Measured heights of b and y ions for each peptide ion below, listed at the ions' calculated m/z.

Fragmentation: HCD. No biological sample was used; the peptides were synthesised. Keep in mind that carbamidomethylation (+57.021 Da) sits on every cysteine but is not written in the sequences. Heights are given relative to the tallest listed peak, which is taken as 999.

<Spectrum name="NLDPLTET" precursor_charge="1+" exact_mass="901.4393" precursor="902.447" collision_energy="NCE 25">
<m_z>228.13 343.16 350.16 440.21 553.30 560.29 654.35 675.32 783.39</m_z>
<rel>110 100 60 120 150 999 240 140 340</rel>
<annotation>"b2" "b3" "y3" "b4" "b5" "y5" "b6" "y6" "b7"</annotation>
</Spectrum>

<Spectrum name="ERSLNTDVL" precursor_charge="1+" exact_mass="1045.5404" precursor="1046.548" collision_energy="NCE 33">
<m_z>286.15 373.18 486.27 600.31 701.36 816.38 915.45 917.51</m_z>
<rel>60 40 30 30 20 999 100 170</rel>
<annotation>"b2" "b3" "b4" "b5" "b6" "b7" "b8" "y8"</annotation>
</Spectrum>

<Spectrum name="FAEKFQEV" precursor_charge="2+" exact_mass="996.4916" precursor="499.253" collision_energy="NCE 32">
<m_z>118.09 219.11 247.13 312.16 348.16 375.19 376.19 440.71 476.25 522.26 623.32 650.35 751.38 779.39 850.43 880.42</m_z>
<rel>699 999 170 40 220 130 80 30 509 140 320 350 310 679 659 190</rel>
<annotation>"y1" "b2" "y2" "b5²⁺" "b3" "y3" "b6²⁺" "b7²⁺" "b4" "y4" "b5" "y5" "b6" "y6" "y7" "b7"</annotation>
</Spectrum>

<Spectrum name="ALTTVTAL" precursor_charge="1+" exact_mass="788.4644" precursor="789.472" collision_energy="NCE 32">
<m_z>185.13 203.14 286.18 304.19 387.22 486.29 504.30 587.34 658.38</m_z>
<rel>999 172 758 448 517 448 69 413 138</rel>
<annotation>"b2" "y2" "b3" "y3" "b4" "b5" "y5" "b6" "b7"</annotation>
</Spectrum>